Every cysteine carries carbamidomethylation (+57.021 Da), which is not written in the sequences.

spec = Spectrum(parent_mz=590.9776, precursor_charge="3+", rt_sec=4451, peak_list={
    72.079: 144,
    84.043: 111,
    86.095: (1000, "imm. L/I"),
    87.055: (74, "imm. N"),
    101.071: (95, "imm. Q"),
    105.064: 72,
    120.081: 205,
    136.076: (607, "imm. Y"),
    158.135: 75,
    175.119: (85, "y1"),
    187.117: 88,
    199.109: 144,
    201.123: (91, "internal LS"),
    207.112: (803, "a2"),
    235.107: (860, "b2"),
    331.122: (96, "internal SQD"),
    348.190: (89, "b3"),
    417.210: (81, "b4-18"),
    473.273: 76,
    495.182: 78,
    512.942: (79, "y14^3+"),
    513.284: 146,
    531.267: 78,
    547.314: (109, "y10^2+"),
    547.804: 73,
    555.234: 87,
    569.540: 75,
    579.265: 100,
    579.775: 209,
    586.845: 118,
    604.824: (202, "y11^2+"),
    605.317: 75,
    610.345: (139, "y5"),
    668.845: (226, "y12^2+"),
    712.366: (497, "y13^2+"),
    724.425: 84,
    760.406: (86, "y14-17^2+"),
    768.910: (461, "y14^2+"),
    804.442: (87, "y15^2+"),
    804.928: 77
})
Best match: YALSQDGAEIIHNALR, probability 0.99
Species: Haloferax mediterranei; Observed mass: 1769.911 Da; Stretches of unproven order: G7-I11, H12-L15

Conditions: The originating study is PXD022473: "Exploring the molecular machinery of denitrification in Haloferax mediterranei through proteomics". The sample comes from Haloferax mediterranei ATCC 33500. Sample conditions: strain: R-4 (ATCC 33500); material: membrane fraction (detergent micelles); genotype: wild type; treatment: anaerobic with 50 mM nitrate (denitrifying); time: 6 days anaerobic incubation; medium: 20% salt water with 0.5% yeast extract; extract: Triton X-100 solubilised membrane proteins; method: reversed-phase peptide LC, positive ESI QTOF, Auto MS/MS. The protein sample was treated with trypsin for digestion. The technique used to fragment the peptides was CID.